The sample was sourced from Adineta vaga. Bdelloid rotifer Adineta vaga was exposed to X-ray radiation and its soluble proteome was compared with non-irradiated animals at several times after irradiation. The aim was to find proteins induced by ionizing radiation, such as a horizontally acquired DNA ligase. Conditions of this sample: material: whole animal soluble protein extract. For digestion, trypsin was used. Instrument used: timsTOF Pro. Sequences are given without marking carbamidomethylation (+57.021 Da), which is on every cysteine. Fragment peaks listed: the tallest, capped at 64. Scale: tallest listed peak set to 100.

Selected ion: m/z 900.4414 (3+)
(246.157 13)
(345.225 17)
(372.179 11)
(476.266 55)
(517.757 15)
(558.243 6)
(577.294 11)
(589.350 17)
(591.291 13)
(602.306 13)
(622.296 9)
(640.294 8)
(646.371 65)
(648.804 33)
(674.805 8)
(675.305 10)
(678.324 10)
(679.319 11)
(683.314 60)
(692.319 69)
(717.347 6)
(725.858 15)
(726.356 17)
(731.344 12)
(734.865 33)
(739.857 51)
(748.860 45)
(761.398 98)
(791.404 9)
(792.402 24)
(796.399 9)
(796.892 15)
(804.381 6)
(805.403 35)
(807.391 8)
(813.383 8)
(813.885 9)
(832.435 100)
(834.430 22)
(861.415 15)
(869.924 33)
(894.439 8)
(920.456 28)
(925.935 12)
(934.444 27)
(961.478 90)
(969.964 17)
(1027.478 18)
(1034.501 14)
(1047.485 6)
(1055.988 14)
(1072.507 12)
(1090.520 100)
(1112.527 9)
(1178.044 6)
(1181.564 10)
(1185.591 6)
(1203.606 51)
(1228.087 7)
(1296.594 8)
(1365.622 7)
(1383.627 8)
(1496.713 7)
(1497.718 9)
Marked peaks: 1090.52 = y10, 832.44 = y8, 761.40 = y7, 961.48 = y9, 692.32 = b12^2, 646.37 = y6, 683.31 = b12-H2O^2, 476.27 = y4, 739.86 = b13-H2O^2, 1203.61 = y11, 748.86 = b13^2, 805.40 = b14^2, 648.80 = b11^2, 869.92 = b15^2, 920.46 = b8, 934.44 = b16^2, 792.40 = b7, 1027.48 = b18^2, 969.96 = b17^2, 589.35 = y5, 345.23 = y3, 796.89 = b14-NH3^2, 517.76 = b9^2, 861.42 = b15-NH3^2, 1034.50 = b9, 1055.99 = b19^2, 602.31 = y11^2, 591.29 = b10^2, 246.16 = y2, 1072.51 = y10-H2O, 925.94 = b16-NH3^2, 679.32 = b6, 372.18 = LEE internal, 1181.56 = b10, 1112.53 = b20^2, 796.40 = b14-H2O^2, 622.30 = b5, 1497.72 = b13 iso1, 1383.63 = b12, 894.44 = p-H2O^3, 1296.59 = b11, 640.29 = b11-NH3^2, 1496.71 = b13, 1365.62 = b12-H2O, 1178.04 = b21^2, 1185.59 = y11-H2O
Hits:
1. IENHQGIQNFDSILEEADGIMVAR (0.99)
Modified residues: none
Theoretical neutral mass: 2698.3021 Da
Precursor mass error: +0.1 ppm
Intensity explained: 87%
Cleavages seen: 18 of 23
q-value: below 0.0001
Observed mass: 2698.302 Da
Order not fixed by the main ion series: I1-Q5, A23-R24